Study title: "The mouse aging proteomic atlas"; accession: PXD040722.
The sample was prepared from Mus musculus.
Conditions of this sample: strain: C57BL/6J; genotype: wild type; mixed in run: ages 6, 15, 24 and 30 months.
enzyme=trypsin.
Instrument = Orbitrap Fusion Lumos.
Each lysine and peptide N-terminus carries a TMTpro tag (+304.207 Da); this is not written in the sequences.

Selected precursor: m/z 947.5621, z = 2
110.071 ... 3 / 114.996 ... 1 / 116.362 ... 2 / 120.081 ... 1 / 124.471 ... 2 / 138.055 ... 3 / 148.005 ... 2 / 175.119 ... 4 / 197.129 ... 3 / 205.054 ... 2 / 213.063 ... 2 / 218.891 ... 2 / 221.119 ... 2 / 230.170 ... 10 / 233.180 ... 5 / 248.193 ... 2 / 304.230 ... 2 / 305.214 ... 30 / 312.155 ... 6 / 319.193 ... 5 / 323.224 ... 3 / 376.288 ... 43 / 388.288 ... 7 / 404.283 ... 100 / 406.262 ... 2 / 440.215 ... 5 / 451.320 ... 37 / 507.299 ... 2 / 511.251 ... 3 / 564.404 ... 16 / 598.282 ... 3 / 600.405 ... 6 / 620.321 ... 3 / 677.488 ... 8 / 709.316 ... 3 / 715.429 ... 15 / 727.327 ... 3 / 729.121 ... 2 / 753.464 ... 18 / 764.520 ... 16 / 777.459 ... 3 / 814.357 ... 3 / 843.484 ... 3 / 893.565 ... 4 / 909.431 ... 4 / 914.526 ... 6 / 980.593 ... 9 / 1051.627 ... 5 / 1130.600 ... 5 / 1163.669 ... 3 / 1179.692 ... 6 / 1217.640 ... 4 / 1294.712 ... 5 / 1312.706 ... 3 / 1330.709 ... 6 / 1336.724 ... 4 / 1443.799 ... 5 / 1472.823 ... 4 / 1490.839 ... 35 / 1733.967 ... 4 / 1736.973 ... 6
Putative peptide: VPVDQASESLLK [confident]
Modifications: only the fixed ones; Calculated monoisotopic mass: 1893.1068 Da; Mass error: +1.5 ppm; Share of listed intensity explained: 76%; Backbone bonds with an ion: 10 of 11; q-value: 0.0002; Observed mass: 1893.110 Da; Order taken from the database: P2-V3
Identified fragments: y1 (451.320), y2 (564.404), y3 (677.488), y4 (764.520), y5 (893.565), y6 (980.593), y7 (1051.627), y8 (1179.692), y9 (1294.712), y11 (1490.839), b1 (404.283), b3 (600.405), b4 (715.429), b5 (843.484), b6 (914.526), b8 (1130.600), b9 (1217.640), b10 (1330.709), b11 (1443.799), y11-H2O (1472.823), b10-H2O (1312.706), a1 (376.288), internal PV (197.129), internal PVD (312.155), internal PVDQ (440.215), internal PVDQA (511.251), internal PVDQAS (598.282), whole tag (305.214)